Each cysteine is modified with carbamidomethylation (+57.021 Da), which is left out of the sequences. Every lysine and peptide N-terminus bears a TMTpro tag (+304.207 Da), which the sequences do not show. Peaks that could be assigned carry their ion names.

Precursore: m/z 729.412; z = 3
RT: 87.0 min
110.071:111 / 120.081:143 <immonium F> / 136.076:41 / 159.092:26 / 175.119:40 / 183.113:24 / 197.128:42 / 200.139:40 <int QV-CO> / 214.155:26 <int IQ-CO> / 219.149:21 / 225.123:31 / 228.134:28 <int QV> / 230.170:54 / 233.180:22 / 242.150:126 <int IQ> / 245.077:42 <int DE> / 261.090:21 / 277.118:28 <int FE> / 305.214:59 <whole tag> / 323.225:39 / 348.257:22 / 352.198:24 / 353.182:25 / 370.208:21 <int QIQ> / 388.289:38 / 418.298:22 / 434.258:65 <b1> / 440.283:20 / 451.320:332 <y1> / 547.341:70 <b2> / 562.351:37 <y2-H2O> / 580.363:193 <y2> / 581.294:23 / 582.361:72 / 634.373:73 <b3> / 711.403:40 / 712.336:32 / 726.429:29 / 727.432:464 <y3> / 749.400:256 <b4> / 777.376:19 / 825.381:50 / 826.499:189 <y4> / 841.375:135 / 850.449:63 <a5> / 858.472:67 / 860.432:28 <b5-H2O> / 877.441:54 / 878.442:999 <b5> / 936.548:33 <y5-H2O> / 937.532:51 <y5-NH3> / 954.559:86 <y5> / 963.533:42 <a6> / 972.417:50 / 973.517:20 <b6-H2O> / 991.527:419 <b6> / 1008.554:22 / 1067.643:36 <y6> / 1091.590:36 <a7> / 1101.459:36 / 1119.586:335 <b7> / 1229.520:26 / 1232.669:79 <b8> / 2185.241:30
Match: ELSDEIQIQVFEK
ID confidence: 0.99
Alternatives: none
Molecular formula: C86[13C]14H162N18[15N]4O31 | Calculated monoisotopic mass: 2185.2127 Da | Cleavages seen: 12 of 12 | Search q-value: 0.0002 | Source protein: Nuclear pore membrane glycoprotein 210 (Nup210, P11654) | Organism: Rattus norvegicus | Neutral mass: 2185.214 Da | Order taken from the database: none

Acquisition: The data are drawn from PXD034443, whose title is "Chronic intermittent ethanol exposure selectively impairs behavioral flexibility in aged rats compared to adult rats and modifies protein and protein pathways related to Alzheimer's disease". The sample analysed here came from Rattus norvegicus. Recorded for this sample: material: hippocampus; time: young adult (8 weeks old at start); tmt mix: ethanol gavage and water gavage rats; fraction: 21. enzyme=trypsin. Instrument of acquisition: Q Exactive HF.